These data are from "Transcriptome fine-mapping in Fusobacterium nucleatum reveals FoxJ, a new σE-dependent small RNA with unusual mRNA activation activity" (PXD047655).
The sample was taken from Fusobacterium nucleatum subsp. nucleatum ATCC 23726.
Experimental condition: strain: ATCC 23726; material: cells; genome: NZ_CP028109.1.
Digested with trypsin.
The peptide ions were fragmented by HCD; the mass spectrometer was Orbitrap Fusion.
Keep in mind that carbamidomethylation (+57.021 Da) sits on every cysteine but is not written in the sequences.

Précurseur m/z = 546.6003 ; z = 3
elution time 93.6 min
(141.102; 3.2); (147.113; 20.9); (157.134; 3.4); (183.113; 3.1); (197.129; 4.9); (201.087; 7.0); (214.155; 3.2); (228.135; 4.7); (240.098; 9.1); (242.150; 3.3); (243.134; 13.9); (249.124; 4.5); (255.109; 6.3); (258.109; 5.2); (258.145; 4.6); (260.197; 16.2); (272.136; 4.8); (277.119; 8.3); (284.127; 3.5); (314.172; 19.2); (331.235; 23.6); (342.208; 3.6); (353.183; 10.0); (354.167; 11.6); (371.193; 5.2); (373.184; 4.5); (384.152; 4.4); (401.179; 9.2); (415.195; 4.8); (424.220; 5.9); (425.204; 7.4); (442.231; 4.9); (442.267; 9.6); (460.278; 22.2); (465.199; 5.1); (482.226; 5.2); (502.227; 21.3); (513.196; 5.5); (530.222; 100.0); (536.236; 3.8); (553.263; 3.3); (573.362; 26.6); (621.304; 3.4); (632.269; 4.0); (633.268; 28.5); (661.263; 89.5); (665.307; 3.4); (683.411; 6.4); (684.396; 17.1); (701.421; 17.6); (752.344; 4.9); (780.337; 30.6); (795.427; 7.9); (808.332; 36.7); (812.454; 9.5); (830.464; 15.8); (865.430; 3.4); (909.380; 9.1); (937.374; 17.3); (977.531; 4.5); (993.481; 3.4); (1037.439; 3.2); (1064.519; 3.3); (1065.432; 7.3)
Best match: DREEMFEQLEALK
Assignment confidence: 99%
Alternative assignments: none in contention
Chemical formula: C70H112N18O25S | Monoisotopic mass: 1636.7767 Da | Error: +1.5 ppm | Backbone bonds with an ion: 11 of 12 | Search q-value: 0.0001 | Source protein: Formate acetyltransferase (pflB, D5RDZ7) | Protein's organism: Fusobacterium nucleatum | Neutral mass: 1636.779 Da
Labelled peaks:
y1+ 147.11
internal EA 201.09
internal QL-CO 214.16
internal EQ-H2O 240.10
internal QL 242.15
internal LE 243.13
internal FE-CO 249.12
b2-NH3+ 255.11
internal EQ 258.11
y2+ 260.20
b2+ 272.14
internal FE 277.12
internal LEA 314.17
y3+ 331.24
y6-H2O++ 342.21
internal EQL-H2O 353.18
internal EQL 371.19
a3+ 373.18
b3-NH3+ 384.15
b3+ 401.18
internal REE 415.20
internal QLEA 442.23
y4-H2O+ 442.27
y4+ 460.28
a4+ 502.23
b4-NH3+ 513.20
b4+ 530.22
y5+ 573.36
a5+ 633.27
b5+ 661.26
y6-H2O+ 683.41
y6-NH3+ 684.40
y6+ 701.42
a6+ 780.34
b6+ 808.33
y7-H2O+ 812.45
y7+ 830.46
a7+ 909.38
b7+ 937.37
y8+ 977.53
a8+ 1037.44
b8+ 1065.43